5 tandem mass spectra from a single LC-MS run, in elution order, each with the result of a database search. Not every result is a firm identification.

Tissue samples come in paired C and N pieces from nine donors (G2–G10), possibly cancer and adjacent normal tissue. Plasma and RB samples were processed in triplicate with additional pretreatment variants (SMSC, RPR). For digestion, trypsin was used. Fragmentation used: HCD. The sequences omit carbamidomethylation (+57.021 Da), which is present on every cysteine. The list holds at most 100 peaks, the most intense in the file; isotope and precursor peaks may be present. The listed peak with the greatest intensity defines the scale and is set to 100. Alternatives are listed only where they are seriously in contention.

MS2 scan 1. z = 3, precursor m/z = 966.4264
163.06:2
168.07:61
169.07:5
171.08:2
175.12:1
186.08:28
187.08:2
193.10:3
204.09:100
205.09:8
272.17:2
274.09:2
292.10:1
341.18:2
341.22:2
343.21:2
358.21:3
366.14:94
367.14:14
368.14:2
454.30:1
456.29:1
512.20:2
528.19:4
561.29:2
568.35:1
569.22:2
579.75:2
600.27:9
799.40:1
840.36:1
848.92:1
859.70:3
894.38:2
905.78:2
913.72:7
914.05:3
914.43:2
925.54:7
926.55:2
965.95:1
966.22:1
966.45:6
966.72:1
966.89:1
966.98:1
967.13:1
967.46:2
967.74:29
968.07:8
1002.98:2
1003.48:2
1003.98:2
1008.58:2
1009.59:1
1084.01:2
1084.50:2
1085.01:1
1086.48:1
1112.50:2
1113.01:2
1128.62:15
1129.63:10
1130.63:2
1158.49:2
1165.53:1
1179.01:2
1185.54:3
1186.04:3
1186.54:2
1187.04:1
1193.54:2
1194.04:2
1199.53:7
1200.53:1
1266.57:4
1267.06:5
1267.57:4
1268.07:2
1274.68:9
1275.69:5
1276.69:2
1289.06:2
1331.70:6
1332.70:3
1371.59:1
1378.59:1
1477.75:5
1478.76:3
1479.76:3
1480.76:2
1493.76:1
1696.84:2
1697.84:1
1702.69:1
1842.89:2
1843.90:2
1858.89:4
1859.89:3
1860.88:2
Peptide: LLNINPNK plus an N-glycan near 1972 Da; its composition is open
P(correct): 0.90
Observed mass: 2896.257 Da
Assignments: 204.09 -> HexNAc oxonium, 366.14 -> HexHexNAc oxonium, 168.07 -> HexNAc-2H2O oxonium, 186.08 -> HexNAc-H2O oxonium, 1128.62 -> Y1, 367.14 -> HexHexNAc oxonium 13C, 1129.63 -> Y1 13C, 1274.68 -> Y1+Fuc, 205.09 -> HexNAc oxonium 13C, 925.54 -> Y0, 1331.70 -> Y2, 169.07 -> HexNAc-2H2O oxonium 13C, 1477.75 -> Y2+Fuc, 1275.69 -> Y1+Fuc 13C, 528.19 -> Hex2HexNAc oxonium, 1332.70 -> Y2 13C, 1478.76 -> Y2+Fuc 13C, 1479.76 -> Y2+Fuc 13C2, 358.21 -> y3, 926.55 -> Y0 13C, 512.20 -> HexHexNAcFuc oxonium, 187.08 -> HexNAc-H2O oxonium 13C, 341.18 -> y3-NH3, 1130.63 -> Y1 13C2, 1480.76 -> Y2+Fuc 13C3, 368.14 -> HexHexNAc oxonium 13C2, 341.22 -> b3, 1276.69 -> Y1+Fuc 13C2, 1493.76 -> Y3, 454.30 -> b4, 568.35 -> b5

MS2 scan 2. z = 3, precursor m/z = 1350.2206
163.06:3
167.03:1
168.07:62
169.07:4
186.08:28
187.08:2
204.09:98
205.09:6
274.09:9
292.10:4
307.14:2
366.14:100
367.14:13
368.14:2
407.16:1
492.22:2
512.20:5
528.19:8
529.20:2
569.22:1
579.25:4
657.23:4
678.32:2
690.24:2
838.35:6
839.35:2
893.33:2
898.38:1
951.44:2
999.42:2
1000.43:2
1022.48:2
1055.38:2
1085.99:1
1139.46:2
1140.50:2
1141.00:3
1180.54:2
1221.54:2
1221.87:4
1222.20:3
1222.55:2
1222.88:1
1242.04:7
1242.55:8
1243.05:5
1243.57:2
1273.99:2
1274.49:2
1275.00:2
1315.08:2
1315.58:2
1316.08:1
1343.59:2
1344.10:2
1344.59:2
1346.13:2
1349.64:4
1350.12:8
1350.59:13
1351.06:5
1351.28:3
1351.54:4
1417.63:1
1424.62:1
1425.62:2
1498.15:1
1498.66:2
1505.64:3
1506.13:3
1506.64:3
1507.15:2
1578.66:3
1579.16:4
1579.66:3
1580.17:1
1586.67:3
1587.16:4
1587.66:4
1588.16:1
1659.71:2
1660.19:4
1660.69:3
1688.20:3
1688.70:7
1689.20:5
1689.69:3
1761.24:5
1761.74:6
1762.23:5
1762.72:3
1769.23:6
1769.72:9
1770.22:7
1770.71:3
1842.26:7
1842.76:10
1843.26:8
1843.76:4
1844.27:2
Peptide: VIDGTPCDQNGTAICVSGQCK with an N-glycan of about 1769 Da, composition not settled
P(correct): 0.90
Observed mass: 4047.640 Da
Assignments: 366.14 -> HexHexNAc oxonium, 204.09 -> HexNAc oxonium, 168.07 -> HexNAc-2H2O oxonium, 186.08 -> HexNAc-H2O oxonium, 367.14 -> HexHexNAc oxonium 13C, 1242.55 -> Y1²⁺ 13C, 528.19 -> Hex2HexNAc oxonium, 1242.04 -> Y1²⁺, 838.35 -> y7, 205.09 -> HexNAc oxonium 13C, 1243.05 -> Y1²⁺ 13C2, 512.20 -> HexHexNAcFuc oxonium, 579.25 -> y5, 1587.16 -> Y5²⁺ 13C, 169.07 -> HexNAc-2H2O oxonium 13C, 1587.66 -> Y5²⁺ 13C2, 1506.13 -> Y4²⁺ 13C, 1506.64 -> Y4²⁺ 13C2, 1505.64 -> Y4²⁺, 1141.00 -> Y0²⁺ 13C, 1586.67 -> Y5²⁺, 368.14 -> HexHexNAc oxonium 13C2, 1507.15 -> Y4²⁺ 13C3, 1022.48 -> y9, 1343.59 -> Y2²⁺, 1344.10 -> Y2²⁺ 13C, 1140.50 -> Y0²⁺, 951.44 -> y8, 1180.54 -> y11, 1315.08 -> Y1+Fuc²⁺, 1344.59 -> Y2²⁺ 13C2, 839.35 -> y7 13C, 1315.58 -> Y1+Fuc²⁺ 13C, 492.22 -> y4, 307.14 -> y2, 187.08 -> HexNAc-H2O oxonium 13C, 678.32 -> y6, 529.20 -> Hex2HexNAc oxonium 13C, 1588.16 -> Y5²⁺ 13C3, 1316.08 -> Y1+Fuc²⁺ 13C2

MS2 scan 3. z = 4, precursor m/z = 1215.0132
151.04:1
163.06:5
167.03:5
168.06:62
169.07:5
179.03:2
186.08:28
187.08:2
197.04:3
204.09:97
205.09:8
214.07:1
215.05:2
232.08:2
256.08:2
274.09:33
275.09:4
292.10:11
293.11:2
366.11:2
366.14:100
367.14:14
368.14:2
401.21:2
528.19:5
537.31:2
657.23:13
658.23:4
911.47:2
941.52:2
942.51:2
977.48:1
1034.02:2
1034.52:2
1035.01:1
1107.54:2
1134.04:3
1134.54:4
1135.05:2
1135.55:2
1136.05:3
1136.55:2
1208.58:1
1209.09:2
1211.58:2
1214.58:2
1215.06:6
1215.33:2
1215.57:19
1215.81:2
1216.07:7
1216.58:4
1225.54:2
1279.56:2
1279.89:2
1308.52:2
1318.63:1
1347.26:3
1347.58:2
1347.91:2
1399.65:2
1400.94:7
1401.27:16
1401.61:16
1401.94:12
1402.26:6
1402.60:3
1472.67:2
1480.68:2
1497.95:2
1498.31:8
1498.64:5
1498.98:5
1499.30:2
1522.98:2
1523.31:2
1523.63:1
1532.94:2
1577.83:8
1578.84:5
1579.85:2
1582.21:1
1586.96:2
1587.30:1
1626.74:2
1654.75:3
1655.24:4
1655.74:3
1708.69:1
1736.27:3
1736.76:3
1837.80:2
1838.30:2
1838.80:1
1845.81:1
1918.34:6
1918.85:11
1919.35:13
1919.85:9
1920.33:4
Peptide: IPN[+2993.0787]NTQWVTWSPVGHK
P(correct): 0.90
Mass error: +0.5 ppm
Observed mass: 4856.024 Da
Assignments: 366.14 -> HexHexNAc oxonium, 204.09 -> HexNAc oxonium, 168.06 -> HexNAc-2H2O oxonium, 274.09 -> NeuAc-H2O oxonium, 186.08 -> HexNAc-H2O oxonium, 367.14 -> HexHexNAc oxonium 13C, 657.23 -> HexHexNAcNeuAc oxonium, 292.10 -> NeuAc oxonium, 205.09 -> HexNAc oxonium 13C, 169.07 -> HexNAc-2H2O oxonium 13C, 528.19 -> Hex2HexNAc oxonium, 275.09 -> NeuAc-H2O oxonium 13C, 658.23 -> HexHexNAcNeuAc oxonium 13C, 187.08 -> HexNAc-H2O oxonium 13C, 368.14 -> HexHexNAc oxonium 13C2, 1034.52 -> Y1²⁺ 13C, 1034.02 -> Y1²⁺, 537.31 -> y5, 293.11 -> NeuAc oxonium 13C, 1209.09 -> Y2+Fuc²⁺ 13C, 911.47 -> y8, 1035.01 -> Y1²⁺ 13C2, 1208.58 -> Y2+Fuc²⁺

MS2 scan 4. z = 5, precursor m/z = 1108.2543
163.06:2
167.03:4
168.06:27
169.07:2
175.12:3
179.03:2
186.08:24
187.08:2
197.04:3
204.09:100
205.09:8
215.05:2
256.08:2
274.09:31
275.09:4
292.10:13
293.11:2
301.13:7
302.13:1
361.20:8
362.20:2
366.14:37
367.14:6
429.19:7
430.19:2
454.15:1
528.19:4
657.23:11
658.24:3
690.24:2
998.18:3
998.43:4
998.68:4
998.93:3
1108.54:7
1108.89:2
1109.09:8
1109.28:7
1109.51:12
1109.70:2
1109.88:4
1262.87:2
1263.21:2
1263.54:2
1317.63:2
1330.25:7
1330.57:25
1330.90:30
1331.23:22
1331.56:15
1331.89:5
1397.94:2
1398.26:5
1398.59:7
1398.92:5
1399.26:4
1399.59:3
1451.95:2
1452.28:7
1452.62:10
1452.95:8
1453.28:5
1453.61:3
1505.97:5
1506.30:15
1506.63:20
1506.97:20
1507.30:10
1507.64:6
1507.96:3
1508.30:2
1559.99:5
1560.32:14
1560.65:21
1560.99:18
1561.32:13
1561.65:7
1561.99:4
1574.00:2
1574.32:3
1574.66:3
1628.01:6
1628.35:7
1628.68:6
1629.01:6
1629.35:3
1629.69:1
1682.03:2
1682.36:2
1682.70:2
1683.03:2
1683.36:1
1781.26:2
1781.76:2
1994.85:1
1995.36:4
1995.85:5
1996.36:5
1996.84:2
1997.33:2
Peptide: none found
Observed mass: 5536.235 Da

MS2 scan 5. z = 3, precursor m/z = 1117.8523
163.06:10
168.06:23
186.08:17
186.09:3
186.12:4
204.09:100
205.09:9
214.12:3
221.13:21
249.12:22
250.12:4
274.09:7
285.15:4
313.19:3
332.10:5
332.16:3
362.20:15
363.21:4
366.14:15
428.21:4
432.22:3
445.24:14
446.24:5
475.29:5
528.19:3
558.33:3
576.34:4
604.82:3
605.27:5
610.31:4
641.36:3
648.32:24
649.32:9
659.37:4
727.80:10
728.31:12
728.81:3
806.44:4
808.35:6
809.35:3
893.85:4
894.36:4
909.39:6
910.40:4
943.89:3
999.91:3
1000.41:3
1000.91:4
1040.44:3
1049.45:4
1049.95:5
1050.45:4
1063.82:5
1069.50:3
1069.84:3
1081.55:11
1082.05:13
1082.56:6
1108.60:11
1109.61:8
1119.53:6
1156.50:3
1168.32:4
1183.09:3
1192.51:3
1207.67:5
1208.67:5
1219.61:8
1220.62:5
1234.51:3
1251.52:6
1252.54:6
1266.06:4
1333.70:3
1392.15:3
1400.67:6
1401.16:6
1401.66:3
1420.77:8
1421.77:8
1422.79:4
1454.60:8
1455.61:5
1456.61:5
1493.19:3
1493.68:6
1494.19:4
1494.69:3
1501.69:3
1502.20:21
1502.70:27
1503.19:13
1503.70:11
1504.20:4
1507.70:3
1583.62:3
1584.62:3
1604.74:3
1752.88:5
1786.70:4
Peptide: unidentified
Observed mass: 3350.535 Da